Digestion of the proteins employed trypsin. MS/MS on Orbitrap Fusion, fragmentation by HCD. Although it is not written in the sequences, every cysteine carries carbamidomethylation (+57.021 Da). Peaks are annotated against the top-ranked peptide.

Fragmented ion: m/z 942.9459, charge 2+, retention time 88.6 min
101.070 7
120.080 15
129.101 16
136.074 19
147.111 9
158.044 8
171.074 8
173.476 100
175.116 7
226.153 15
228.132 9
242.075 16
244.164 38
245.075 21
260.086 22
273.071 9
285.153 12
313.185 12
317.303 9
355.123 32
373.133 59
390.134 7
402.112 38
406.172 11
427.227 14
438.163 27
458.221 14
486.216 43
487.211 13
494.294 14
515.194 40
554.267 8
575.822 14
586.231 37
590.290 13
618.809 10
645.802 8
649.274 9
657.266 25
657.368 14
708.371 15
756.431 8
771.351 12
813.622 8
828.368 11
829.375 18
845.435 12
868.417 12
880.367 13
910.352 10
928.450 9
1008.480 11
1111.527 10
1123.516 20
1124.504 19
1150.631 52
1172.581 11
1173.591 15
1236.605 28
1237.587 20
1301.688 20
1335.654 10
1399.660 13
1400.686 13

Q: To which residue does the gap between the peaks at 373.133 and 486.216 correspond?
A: A difference of 113.083 is observed; it matches leucine or isoleucine (L/I), residue mass 113.084.

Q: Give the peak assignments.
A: y1 +K 147.11, y2 +P 244.16, y6 708.37, y7 +H 845.44, y8 +Y 1008.48, y9 +D 1123.52, y10 +L 1236.61, y10^2+ 618.81, y11 +Y 1399.66, b2 +[Acetyl]-AG 171.07, b4 +SD 373.13, b5 +L 486.22, b6 +Y 649.27, y1-H2O 129.10, y2-H2O 226.15, b4-H2O 355.12, a5 458.22, internal GSD-H2O 242.08, internal GSD 260.09, F immonium 120.08, Y immonium 136.07

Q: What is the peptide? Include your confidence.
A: [Acetyl]-AGSDLYLDYHGFM[Oxidation]LPK (high)

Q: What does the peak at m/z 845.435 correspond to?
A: The peak at m/z 845.435 comes from y7, that is, the last 7 residues (HGFMLPK), charge 1+.

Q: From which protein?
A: Sulfotransferase (ROHU_013534, A0A498L9X7), residues 2 to 17.